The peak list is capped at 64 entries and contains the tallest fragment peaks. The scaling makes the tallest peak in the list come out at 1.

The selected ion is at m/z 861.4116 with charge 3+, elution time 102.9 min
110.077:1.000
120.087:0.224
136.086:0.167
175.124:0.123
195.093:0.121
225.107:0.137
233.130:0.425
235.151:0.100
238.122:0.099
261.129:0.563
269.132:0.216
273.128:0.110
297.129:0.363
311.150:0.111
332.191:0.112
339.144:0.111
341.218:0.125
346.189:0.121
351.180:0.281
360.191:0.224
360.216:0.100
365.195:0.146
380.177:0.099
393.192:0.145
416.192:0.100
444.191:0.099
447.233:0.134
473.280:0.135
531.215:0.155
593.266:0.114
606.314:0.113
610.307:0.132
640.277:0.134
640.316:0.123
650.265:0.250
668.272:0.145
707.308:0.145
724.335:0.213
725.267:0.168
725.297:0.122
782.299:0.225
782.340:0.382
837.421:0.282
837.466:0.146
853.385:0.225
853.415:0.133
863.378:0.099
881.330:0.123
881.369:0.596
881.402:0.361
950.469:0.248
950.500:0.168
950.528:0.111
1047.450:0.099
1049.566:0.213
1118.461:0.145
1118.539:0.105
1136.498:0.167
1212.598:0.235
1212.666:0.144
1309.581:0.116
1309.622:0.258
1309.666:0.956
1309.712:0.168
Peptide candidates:
1. [Gln->pyro-Glu]-QGGAFSHGGVPSAHPYVLLNYTGNR (99%)
PTMs: cyclisation to pyroglutamate on the N-terminus
Monoisotopic mass: 2581.2462 Da
Precursor error: -12.9 ppm
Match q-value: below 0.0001
Neutral mass: 2581.213 Da
Order not shown by the fragments: Q1-A4, P11-A13, G23-N24
Fragment matches:
110.077:1.000 n/a
120.087:0.224 n/a
136.086:0.167 n/a
175.124:0.123 y1
195.093:0.121 n/a
225.107:0.137 n/a
233.130:0.425 n/a
235.151:0.100 n/a
238.122:0.099 n/a
261.129:0.563 n/a
269.132:0.216 n/a
273.128:0.110 n/a
297.129:0.363 b4
311.150:0.111 n/a
332.191:0.112 n/a
339.144:0.111 internal SHGG
341.218:0.125 internal LLN
346.189:0.121 y3
351.180:0.281 internal HGGV
360.191:0.224 internal PYV
360.216:0.100 n/a
365.195:0.146 n/a
380.177:0.099 n/a
393.192:0.145 internal PSAH
416.192:0.100 a5
444.191:0.099 b5
447.233:0.134 y4
473.280:0.135 internal PYVL
531.215:0.155 b6
593.266:0.114 y5-17
606.314:0.113 n/a
610.307:0.132 y5
640.277:0.134 n/a
640.316:0.123 n/a
650.265:0.250 b7-18
668.272:0.145 b7
707.308:0.145 b8-18
724.335:0.213 y6
725.267:0.168 n/a
725.297:0.122 b8
782.299:0.225 n/a
782.340:0.382 b9
837.421:0.282 y7
837.466:0.146 n/a
853.385:0.225 n/a
853.415:0.133 n/a
863.378:0.099 b10-18
881.330:0.123 n/a
881.369:0.596 n/a
881.402:0.361 b10
950.469:0.248 n/a
950.500:0.168 y8
950.528:0.111 n/a
1047.450:0.099 b12-18
1049.566:0.213 y9
1118.461:0.145 n/a
1118.539:0.105 b13-18
1136.498:0.167 b13
1212.598:0.235 n/a
1212.666:0.144 y10
1309.581:0.116 n/a
1309.622:0.258 n/a
1309.666:0.956 n/a
1309.712:0.168 y11

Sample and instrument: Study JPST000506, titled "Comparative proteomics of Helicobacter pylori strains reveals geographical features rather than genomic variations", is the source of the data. Protein cleavage by trypsin.